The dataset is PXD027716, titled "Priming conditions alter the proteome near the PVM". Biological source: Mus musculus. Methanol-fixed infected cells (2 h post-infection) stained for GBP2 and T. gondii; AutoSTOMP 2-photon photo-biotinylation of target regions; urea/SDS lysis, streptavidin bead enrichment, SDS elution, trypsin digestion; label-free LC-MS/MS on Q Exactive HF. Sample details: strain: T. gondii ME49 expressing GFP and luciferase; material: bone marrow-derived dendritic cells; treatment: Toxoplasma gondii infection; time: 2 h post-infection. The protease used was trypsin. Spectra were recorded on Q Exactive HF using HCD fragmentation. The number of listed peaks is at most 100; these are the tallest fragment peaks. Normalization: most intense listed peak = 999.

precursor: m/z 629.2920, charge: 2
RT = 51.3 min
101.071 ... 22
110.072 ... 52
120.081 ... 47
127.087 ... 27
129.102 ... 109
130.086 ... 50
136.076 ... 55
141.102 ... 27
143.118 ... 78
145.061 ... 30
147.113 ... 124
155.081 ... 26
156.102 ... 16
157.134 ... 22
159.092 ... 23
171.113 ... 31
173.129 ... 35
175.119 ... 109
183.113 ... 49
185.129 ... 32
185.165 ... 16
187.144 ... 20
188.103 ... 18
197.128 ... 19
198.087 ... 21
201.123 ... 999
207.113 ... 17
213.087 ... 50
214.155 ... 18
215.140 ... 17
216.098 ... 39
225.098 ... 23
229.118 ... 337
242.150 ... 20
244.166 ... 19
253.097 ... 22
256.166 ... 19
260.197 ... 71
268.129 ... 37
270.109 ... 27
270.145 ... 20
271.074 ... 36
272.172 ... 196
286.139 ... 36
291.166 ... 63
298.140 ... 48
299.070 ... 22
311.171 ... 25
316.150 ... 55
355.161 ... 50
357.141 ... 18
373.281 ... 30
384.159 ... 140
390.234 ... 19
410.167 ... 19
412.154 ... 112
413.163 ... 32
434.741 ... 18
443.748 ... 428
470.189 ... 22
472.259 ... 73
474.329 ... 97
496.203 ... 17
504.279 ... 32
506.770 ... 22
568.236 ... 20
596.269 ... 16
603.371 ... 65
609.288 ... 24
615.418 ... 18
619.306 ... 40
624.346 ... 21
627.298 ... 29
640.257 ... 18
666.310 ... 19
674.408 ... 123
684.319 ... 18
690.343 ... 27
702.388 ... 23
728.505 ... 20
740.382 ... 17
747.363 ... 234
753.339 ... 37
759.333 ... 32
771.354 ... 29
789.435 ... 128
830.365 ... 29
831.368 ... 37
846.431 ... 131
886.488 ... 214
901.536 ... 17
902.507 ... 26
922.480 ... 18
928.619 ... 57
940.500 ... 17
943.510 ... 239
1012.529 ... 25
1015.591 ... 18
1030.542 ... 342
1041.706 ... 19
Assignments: 147.11 -> y1 | 291.17 -> y3 | 390.23 -> y4 | 504.28 -> y5 | 619.31 -> y6 | 690.34 -> y7 | 747.36 -> y8 | 846.43 -> y9 | 299.07 -> b2 | 412.15 -> b3 | 129.10 -> y1-H2O | 130.09 -> y1-NH3 | 271.07 -> a2 | 384.16 -> a3 | 120.08 -> immonium F
Sequences that fit: {"C(triox)FIVGADNVGSK": "85%"}
Modified residues: trioxidation on C1
Calculated mass: 1256.5707 Da
Precursor mass error: -1.0 ppm
Explained intensity: 18%
Backbone bonds with an ion: 9 of 11
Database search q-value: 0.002
Source protein: Large ribosomal subunit protein uL10 (Rplp0, P14869)
Protein's organism: Mus musculus
Observed mass: 1256.569 Da
Order not fixed by the main ion series: C1-F2, G10-S11